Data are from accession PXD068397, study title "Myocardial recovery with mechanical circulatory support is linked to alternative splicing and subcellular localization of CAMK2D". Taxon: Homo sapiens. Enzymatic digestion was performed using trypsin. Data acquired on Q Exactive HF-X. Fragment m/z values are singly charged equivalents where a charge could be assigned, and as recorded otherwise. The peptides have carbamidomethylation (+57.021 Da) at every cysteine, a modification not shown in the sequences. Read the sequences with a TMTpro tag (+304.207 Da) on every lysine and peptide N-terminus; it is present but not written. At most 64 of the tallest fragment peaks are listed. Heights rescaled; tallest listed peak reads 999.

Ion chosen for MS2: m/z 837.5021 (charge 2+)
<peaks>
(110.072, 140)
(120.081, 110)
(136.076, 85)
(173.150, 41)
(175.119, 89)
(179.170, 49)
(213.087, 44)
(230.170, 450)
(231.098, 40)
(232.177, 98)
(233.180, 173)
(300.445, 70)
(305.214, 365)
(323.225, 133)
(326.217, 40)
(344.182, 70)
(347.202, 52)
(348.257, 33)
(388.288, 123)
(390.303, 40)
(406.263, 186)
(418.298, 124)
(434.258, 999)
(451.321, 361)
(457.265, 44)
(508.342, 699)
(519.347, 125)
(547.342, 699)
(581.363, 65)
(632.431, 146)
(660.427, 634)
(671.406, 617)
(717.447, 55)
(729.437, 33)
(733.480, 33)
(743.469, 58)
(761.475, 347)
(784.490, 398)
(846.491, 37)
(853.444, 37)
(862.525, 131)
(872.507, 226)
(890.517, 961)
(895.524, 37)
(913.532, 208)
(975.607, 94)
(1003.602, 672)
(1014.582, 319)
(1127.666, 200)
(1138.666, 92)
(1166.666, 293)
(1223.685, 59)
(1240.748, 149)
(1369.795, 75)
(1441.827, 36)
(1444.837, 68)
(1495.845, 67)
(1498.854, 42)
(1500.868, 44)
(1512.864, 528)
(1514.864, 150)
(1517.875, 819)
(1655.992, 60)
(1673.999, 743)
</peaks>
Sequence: ELLTELYGK - 99%
Modifications: only the fixed ones
Calculated mass: 1672.9897 Da
Precursor error: -0.0 ppm
Explained intensity: 72%
Bond coverage: 8 of 8
Protein: Phosphorylase b kinase regulatory subunit alpha, skeletal muscle isoform (PHKA1, P46020)
Location: 808-816
Organism: Homo sapiens
Residues the ladder does not order: none
Peak annotations: 451.321 is y1, 508.342 is y2, 671.406 is y3, 784.490 is y4, 913.532 is y5, 457.265 is y5^2, 1014.582 is y6, 1127.666 is y7, 1240.748 is y8, 434.258 is b1, 547.342 is b2, 660.427 is b3, 761.475 is b4, 890.517 is b5, 1003.602 is b6, 1166.666 is b7, 1223.685 is b8, 895.524 is y5-18, 743.469 is b4-18, 872.507 is b5-18, 406.263 is a1, 519.347 is a2, 632.431 is a3, 733.480 is a4, 862.525 is a5, 975.607 is a6, 1138.666 is a7, 1673.999 is precursor, 213.087 is TE-18 internal, 231.098 is TE internal, 344.182 is LTE internal, 136.076 is Y immonium, 305.214 is tag ion